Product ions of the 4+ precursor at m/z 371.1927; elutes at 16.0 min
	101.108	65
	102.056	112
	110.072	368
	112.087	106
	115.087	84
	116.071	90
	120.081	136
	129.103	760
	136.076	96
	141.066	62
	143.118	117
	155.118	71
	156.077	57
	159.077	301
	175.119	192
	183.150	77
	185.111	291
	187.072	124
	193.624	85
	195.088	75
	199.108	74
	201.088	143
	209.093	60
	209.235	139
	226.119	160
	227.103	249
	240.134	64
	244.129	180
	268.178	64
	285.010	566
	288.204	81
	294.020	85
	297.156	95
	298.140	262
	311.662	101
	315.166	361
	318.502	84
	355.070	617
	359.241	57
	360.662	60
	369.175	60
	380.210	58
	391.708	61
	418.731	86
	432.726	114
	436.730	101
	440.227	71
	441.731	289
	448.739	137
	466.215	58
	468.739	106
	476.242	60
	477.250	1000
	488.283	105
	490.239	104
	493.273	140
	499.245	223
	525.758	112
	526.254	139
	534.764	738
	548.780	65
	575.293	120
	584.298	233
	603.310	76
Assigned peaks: 488.283 y4 | 603.310 y5 | 380.210 y6++ | 448.739 y7++ | 477.250 y8++ | 318.502 y8+++ | 534.764 y9++ | 584.298 y10++ | 244.129 b2 | 315.166 b3 | 440.227 b8++ | 201.088 y2-H2O | 468.739 y8-NH3++ | 525.758 y9-H2O++ | 526.254 y9-NH3++ | 575.293 y10-H2O++ | 226.119 b2-H2O | 227.103 b2-NH3 | 297.156 b3-H2O | 298.140 b3-NH3 | 199.108 b4-NH3++ | 101.108 a1 | 159.077 int(DA-CO) | 187.072 int(DA) | 195.088 int(GH) | 466.215 int(DGHR) | 102.056 imm(E) | 110.072 imm(H) | 112.087 imm(R-NH3)
Proposed peptides:
#1 KDAVDGHRDRIEA 99%
PTMs: none | Calculated monoisotopic mass: 1480.7383 Da | Error: +2.3 ppm | Cleavage: one end was not made by the enzyme

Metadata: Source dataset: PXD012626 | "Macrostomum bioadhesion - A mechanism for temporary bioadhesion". Species: Macrostomum lignano. Experimental condition: strain: DV1; material: tail tissue; extract: deglycosylated. The digesting enzyme was Lys-N. Instrument: Q Exactive; fragmentation: HCD.